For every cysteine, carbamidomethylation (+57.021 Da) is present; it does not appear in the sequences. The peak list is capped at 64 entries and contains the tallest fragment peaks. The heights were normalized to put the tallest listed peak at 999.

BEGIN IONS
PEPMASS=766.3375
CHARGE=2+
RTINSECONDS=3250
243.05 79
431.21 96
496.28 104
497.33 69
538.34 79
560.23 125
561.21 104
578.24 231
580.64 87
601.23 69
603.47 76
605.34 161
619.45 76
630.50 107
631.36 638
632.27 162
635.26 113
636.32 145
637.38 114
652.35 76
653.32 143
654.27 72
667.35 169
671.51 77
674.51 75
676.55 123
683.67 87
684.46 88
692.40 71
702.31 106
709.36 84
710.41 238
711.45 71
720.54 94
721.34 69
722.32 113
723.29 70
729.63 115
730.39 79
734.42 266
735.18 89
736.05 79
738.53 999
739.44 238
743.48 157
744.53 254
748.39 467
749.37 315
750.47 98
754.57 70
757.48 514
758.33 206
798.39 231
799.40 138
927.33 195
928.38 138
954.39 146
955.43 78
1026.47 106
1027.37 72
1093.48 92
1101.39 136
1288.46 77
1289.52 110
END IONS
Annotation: 431.21 is y3+ +HQF; 578.24 is y4+ +F; 798.39 is y6+ +GY; 927.33 is y7+ +E; 1026.47 is y8+ +V; 1288.46 is y10+ +DF; 605.34 is b5+; 734.42 is b6+ +E; 954.39 is b8+ +GY; 1101.39 is b9+ +F; 560.23 is y4-H2O+; 757.48 is parent-H2O++; 799.40 is y6+ 13C; 928.38 is y7+ 13C; 955.43 is b8+ 13C; 1027.37 is y8+ 13C
Best candidate: GWDFVEGYFHQF, firm
PTMs: none
Molecular formula: C76H90N16O19
Matched intensity: 27%
Cleavages seen: 6 of 11
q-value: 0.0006
Order not fixed by the main ion series: G1-W2, D3-F4, G7-Y8, H10-F12

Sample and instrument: Recorded for this sample: run type: standard; material: synthetic tryptic peptide pool. Fragmentation was carried out by CID, with Orbitrap Fusion ETD as the instrument. Fragments were measured at unit resolution, so match them within 0.5 m/z. No biological sample was used; the peptides were synthesised.